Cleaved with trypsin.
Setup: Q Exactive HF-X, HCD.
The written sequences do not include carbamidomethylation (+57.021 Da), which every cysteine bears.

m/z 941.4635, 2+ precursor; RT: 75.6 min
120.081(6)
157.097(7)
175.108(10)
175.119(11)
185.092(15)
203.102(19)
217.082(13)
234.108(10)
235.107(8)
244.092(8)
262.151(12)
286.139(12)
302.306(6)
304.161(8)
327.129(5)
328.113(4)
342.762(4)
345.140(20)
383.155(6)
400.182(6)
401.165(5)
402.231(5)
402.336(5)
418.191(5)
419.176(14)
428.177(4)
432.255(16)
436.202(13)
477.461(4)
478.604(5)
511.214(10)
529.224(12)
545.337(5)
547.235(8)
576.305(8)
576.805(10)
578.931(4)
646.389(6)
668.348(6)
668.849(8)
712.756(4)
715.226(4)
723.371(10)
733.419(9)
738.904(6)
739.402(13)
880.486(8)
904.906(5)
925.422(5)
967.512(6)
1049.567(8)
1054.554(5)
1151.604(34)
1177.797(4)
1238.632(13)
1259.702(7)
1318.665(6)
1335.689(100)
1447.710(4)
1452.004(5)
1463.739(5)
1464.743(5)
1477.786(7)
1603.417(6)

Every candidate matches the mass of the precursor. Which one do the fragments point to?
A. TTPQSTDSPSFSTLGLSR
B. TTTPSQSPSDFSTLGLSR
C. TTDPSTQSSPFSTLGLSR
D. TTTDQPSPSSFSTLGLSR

Chosen: D (TTTDQPSPSSFSTLGLSR). The counts of b and y ions that match are 11 for A, 8 for B, 10 for C and 18 for D.

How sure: 99%
Ions assigned: [(175.119, "y1"), (262.151, "y2"), (432.255, "y4"), (545.337, "y5"), (646.389, "y6"), (733.419, "y7"), (880.486, "y8"), (967.512, "y9"), (1054.554, "y10"), (1151.604, "y11"), (576.305, "y11 2+"), (1238.632, "y12"), (1335.689, "y13"), (668.348, "y13 2+"), (1463.739, "y14"), (203.102, "b2"), (419.176, "b4"), (547.235, "b5"), (1318.665, "y13-NH3"), (723.371, "y14-H2O 2+"), (185.092, "b2-H2O"), (286.139, "b3-H2O"), (401.165, "b4-H2O"), (529.224, "b5-H2O"), (175.108, "a2"), (217.082, "int. TD"), (235.107, "int. SF"), (244.092, "int. DQ"), (327.129, "int. TDQ-H2O"), (345.140, "int. TDQ"), (428.177, "int. DQPS"), (120.081, "Imm-F"), (576.805, "y11 2+ M+1"), (668.849, "y13 2+ M+1"), (1464.743, "y14 M+1")]